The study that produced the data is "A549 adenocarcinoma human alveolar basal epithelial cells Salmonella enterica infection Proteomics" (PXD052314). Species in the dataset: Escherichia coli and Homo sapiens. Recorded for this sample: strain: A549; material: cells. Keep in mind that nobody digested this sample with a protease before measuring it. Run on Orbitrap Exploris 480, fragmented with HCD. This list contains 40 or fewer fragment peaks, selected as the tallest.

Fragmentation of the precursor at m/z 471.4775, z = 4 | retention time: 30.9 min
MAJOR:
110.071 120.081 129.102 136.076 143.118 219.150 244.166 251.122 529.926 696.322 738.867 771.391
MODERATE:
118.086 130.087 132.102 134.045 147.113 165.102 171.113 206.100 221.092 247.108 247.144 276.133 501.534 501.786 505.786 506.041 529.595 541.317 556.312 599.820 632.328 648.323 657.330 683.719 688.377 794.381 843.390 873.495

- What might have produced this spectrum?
  MFQYDSTHGKFHGTVK
ID confidence: 0.99
Next best: n/a

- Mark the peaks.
  147.11 (y1) | 541.32 (y5) | 688.38 (y6) | 873.50 (y8) | 505.79 (y9^2+) | 556.31 (y10^2+) | 599.82 (y11^2+) | 657.33 (y12^2+) | 738.87 (y13^2+) | 129.10 (y1-H2O) | 130.09 (y1-NH3) | 648.32 (y12-H2O^2+) | 794.38 (y14-NH3^2+) | 251.12 (a2) | 276.13 (int FQ) | 110.07 (imm H) | 120.08 (imm F) | 136.08 (imm Y)

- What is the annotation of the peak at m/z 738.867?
  The annotation at m/z 738.867 is y13^2+, which stands for the last 13 residues (YDSTHGKFHGTVK), charge 2+.

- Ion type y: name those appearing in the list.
  y1, y5, y6, y8, y9, y10, y11, y12 and y13.